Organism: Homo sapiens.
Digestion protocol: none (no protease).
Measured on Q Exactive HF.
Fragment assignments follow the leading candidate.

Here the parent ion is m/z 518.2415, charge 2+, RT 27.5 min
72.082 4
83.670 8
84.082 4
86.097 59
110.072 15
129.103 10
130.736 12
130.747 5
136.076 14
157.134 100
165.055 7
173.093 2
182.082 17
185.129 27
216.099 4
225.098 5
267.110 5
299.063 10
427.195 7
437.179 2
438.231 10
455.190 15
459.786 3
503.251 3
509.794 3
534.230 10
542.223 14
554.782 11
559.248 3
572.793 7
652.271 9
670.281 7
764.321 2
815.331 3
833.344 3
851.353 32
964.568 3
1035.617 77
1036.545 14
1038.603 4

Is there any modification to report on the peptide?
No.

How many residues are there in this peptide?
Peptide length = 9 residues.

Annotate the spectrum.
86.10 -> imm(L/I); 110.07 -> imm(H); 136.08 -> imm(Y); 157.13 -> a2; 182.08 -> y1; 185.13 -> b2; 216.10 -> internal SQ; 225.10 -> internal HS; 267.11 -> internal EH; 455.19 -> internal STEH; 534.23 -> y4; 764.32 -> y6; 833.34 -> y7-H2O; 851.35 -> y7

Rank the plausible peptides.
ALSTEHSQY (near certain)